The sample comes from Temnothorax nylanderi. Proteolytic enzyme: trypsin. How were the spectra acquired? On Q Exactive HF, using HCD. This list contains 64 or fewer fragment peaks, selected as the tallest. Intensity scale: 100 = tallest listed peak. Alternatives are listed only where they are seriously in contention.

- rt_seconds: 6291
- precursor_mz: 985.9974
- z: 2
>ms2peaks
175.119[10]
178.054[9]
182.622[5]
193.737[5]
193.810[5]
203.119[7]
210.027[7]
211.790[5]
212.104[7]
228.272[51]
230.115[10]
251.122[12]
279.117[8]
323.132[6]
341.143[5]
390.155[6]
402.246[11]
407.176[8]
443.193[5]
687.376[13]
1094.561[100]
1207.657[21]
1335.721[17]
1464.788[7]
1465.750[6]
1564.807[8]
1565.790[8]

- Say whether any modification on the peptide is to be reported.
  No modification to report.

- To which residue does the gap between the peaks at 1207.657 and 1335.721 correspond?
  The gap comes to 128.064. The residue that fits is glutamine (Q), residue mass 128.059.

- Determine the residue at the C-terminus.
  R, that is, arginine.

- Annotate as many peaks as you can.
    175.119 y1 +R
  402.246 y3 +NL
  687.376 y6 +GLD
  1094.561 y9 +PFY
  1207.657 y10 +L
  1335.721 y11 +Q
  1564.807 y13 +TQ
  279.117 b2 +FM
  407.176 b3 +Q
  390.155 b3-NH3
  251.122 a2
  212.104 QT-H2O internal
  230.115 QT internal

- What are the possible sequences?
  FMQTQQLPFYGLDNLR
Confidence: firm, 99%

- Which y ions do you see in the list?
  y1, y3, y6, y9, y10, y11 and y13.

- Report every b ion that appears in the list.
  b2 and b3.